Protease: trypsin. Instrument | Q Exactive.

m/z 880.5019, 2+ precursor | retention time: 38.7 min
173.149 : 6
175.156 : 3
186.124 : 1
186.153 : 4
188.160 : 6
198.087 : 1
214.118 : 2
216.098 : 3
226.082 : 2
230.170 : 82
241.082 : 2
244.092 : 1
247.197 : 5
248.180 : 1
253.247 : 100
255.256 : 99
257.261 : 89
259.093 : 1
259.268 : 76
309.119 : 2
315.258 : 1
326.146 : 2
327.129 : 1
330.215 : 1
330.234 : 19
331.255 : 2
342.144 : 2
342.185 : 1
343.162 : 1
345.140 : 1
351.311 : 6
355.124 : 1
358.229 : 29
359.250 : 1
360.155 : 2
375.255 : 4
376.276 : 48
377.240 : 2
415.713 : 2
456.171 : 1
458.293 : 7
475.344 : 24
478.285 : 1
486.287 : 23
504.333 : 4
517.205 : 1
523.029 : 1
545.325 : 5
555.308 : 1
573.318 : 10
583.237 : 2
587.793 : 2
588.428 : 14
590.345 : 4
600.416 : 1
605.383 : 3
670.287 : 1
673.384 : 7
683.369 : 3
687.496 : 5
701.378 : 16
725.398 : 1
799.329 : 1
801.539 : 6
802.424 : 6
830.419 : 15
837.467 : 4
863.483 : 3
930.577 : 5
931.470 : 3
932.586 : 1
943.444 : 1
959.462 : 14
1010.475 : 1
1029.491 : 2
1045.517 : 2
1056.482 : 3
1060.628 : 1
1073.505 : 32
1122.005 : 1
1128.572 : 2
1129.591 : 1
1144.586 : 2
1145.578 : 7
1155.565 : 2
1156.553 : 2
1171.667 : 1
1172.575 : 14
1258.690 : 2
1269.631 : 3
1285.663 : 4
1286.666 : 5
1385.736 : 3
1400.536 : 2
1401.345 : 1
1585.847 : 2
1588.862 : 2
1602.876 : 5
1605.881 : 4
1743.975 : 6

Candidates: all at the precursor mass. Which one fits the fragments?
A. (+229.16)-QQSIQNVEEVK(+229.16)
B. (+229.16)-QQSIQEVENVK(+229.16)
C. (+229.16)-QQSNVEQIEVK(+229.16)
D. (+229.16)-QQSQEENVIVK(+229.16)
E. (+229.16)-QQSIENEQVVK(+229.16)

Choose D, (+229.16)-QQSQEENVIVK(+229.16).

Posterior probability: 99%
Ions assigned: 376.276 y1 +K(+229.16), 475.344 y2 +V, 588.428 y3 +I, 687.496 y4 +V, 801.539 y5 +N, 930.577 y6 +E, 358.229 b1 +(+229.16)-Q, 486.287 b2 +Q, 573.318 b3 +S, 701.378 b4 +Q, 830.419 b5 +E, 959.462 b6 +E, 1073.505 b7 +N, 1172.575 b8 +V, 1285.663 b9 +I, 359.250 y1-17, 1385.736 y10-17, 555.308 b3-18, 683.369 b4-18, 1056.482 b7-17, 330.234 a1, 458.293 a2, 545.325 a3, 673.384 a4, 802.424 a5, 931.470 a6, 1045.517 a7, 1144.586 a8, 327.129 int SQE-18, 343.162 int ENV, 345.140 int SQE, 230.170 tag ion, 1286.666 b9 M+1